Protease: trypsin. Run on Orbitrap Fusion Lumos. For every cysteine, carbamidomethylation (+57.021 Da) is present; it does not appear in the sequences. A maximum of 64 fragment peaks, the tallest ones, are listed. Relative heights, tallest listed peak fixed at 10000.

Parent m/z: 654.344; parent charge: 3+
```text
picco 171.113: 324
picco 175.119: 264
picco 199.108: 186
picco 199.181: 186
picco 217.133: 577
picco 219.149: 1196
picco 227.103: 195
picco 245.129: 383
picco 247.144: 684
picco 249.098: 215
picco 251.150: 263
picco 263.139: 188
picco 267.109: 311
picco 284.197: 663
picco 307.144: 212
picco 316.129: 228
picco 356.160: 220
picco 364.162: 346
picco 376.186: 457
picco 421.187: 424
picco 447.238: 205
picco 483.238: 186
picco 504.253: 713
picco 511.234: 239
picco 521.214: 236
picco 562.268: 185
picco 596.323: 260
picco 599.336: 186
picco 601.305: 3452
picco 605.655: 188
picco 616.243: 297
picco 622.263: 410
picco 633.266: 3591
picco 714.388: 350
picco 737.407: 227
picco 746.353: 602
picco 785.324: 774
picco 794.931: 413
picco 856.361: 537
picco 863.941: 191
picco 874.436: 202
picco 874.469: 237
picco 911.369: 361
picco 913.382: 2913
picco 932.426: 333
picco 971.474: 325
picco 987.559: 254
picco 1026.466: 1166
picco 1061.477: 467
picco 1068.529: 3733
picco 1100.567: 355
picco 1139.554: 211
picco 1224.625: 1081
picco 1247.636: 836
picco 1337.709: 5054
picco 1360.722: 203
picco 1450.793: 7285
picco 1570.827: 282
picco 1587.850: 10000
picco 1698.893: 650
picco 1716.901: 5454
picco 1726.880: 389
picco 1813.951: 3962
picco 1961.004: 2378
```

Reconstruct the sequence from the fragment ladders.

The precursor at m/z 654.344 with charge 3+ has a neutral mass of 1960.010 Da.

Take water plus a proton (19.018) as the start and read the y series from the C-terminus:
y1 175.119: +156.101 = R
y? 447.238: +272.119 = a stretch that the mass alone does not identify
y? 504.253: +57.015 = G
y? 601.305: +97.052 = P
y? 714.388: +113.083 = L/I
y? 971.474: +257.086 = a gap that fits C(+57.02) + P, or E + Q (order open)
y? 1068.529: +97.055 = P
y? 1224.625: +156.096 = R
y? 1337.709: +113.084 = L/I
y? 1450.793: +113.084 = L/I
y? 1587.850: +137.057 = H
y? 1716.901: +129.051 = E
y? 1813.951: +97.050 = P
Between the last y ion and the whole peptide (MH+): 147.07 = F

The b series is read from the N-terminus and starts from a proton (1.007):
b2 245.129: +244.122 = a gap that fits F + P, or L/I + M (order open)
b4 511.234: +266.105 = a gap that fits E + H (order open)
b6 737.407: +226.173 = perhaps L/I + L/I
b? 1247.636: +510.229 = a stretch that the mass alone does not identify
b? 1360.722: +113.086 = L/I

So far the sequence reads FPEHLLRP{257.086}LPG{272.119}R, with masses in place of the unread parts. Any L could be I.

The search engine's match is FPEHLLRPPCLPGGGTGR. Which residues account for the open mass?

257.086: PC[+57.0215], 257.083 by calculation
272.119: GGTG, 272.112 by calculation
Peptide mass: 1960.010 Da (calculated).

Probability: 99%
Matched peaks: 175.119 (y1), 199.108 (internal PE-CO), 217.133 (a2), 227.103 (internal PE), 245.129 (b2), 249.098 (internal EH-H2O), 251.150 (internal HL), 267.109 (internal EH), 356.160 (b3-H2O), 364.162 (internal PEH), 447.238 (y5), 483.238 (a4), 504.253 (y6), 511.234 (b4), 601.305 (y7), 714.388 (y8), 737.407 (b6), 971.474 (y10), 1068.529 (y11), 1224.625 (y12), 1247.636 (b10), 1337.709 (y13), 1360.722 (b11), 1450.793 (y14), 1570.827 (y15-NH3), 1587.850 (y15), 1698.893 (y16-H2O), 1716.901 (y16), 1813.951 (y17)
Apparently also in the isolation window: GLLLGAYTGCER, charge 2, m/z 655.33; its peaks: 171.113 (b2), 284.197 (b3), 521.214 (y4), 622.263 (y5), 785.324 (y6), 856.361 (y7), 913.382 (y8), 1026.466 (y9), 1139.554 (y10)